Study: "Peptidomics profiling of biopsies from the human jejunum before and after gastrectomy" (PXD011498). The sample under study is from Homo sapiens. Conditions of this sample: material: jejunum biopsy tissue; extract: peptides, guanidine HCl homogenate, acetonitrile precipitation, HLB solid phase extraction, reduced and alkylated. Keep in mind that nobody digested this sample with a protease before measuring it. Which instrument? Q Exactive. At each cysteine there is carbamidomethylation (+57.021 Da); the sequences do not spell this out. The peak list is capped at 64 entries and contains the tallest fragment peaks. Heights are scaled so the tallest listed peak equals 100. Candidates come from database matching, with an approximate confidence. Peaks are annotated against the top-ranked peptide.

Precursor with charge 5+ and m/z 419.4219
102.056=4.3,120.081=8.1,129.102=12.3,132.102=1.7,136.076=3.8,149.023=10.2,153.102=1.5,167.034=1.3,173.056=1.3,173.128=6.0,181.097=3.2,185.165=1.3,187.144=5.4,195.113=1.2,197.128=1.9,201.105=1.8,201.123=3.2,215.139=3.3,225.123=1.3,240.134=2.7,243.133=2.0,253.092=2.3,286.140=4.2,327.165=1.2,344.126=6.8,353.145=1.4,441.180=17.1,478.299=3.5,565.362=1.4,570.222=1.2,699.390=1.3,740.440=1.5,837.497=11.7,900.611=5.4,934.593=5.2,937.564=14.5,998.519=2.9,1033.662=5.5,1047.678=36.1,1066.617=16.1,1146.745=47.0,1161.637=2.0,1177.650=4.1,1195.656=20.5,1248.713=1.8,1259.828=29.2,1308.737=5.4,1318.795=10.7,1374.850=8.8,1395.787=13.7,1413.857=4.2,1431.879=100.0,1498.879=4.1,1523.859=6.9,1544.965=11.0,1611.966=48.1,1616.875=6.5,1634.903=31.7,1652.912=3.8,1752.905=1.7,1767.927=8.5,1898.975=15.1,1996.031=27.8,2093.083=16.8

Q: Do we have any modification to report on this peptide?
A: No.

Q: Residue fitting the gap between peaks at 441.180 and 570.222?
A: The step is 129.042; glutamate (E) has residue mass 129.043 and matches it.

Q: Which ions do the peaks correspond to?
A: y7 at 937.564; y8 at 1066.617; y9 at 1195.656; y10 at 1308.737; y12 at 1523.859; y13 at 1652.912; y14 at 1767.927; y15 at 1898.975; y16 at 1996.031; y16^2 at 998.519; b2 at 195.113; b4 at 441.180; b5 at 570.222; y9-H2O at 1177.650; y13-H2O at 1634.903; parent at 2093.083; internal-PMD at 344.126; immonium E at 102.056; immonium F at 120.081

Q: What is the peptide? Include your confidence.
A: PPMDEKSLEEARKIFRF
Posterior probability: 0.99
Could also be: none in contention

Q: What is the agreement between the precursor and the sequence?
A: Computed m/z 419.4228, giving -2.1 ppm error.

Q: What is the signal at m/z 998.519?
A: Peak at m/z 998.519, assigned y16^2: the last 16 residues (PMDEKSLEEARKIFRF), charge 2+.

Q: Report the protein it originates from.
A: Glutathione S-transferase A1 (GSTA1, P08263), residues 206 to 222; the same sequence is also encoded elsewhere (other genes: 1).

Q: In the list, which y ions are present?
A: y7, y8, y9, y10, y12, y13, y14, y15 and y16.